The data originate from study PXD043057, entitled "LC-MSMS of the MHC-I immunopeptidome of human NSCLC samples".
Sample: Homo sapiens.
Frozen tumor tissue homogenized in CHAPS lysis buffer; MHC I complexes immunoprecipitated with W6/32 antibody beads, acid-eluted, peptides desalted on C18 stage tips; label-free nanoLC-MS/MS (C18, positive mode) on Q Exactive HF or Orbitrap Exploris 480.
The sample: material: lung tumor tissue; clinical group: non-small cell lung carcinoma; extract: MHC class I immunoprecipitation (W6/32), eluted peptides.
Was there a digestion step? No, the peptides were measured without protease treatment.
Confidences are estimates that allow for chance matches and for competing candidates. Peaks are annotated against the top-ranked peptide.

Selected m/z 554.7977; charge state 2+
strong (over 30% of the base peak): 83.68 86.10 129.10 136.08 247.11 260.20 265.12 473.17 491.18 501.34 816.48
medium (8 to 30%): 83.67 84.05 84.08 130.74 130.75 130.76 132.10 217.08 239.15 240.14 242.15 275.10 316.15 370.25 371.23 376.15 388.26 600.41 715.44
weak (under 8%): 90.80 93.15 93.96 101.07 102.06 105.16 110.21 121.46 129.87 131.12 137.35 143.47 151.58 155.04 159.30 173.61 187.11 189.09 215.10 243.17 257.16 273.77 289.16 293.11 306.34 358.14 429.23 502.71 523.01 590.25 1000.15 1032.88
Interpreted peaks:
  132.10 y1
  260.20 y2
  388.26 y3
  501.34 y4
  600.41 y5
  715.44 y6
  816.48 y7
  293.11 b2
  243.17 y2-NH3
  370.25 y3-H2O
  371.23 y3-NH3
  275.10 b2-H2O
  376.15 b3-H2O
  491.18 b4-H2O
  590.25 b5-H2O
  102.06 a1
  265.12 a2
  187.11 internal DV-CO
  189.09 internal TD-CO
  215.10 internal DV
  217.08 internal TD
  242.15 internal LQ
  257.16 internal QK
  316.15 internal TDV
  429.23 internal TDVL
  84.05 immonium E-H2O
  84.08 immonium K-NH3
  86.10 immonium L/I
  101.07 immonium Q
  136.08 immonium Y
What it could be:
#1 EYTDVLQKI [99%]
Mods: none | Theoretical neutral mass: 1107.5812 Da | Precursor neutral mass: 1107.581 Da | Order taken from the database: E1-Y2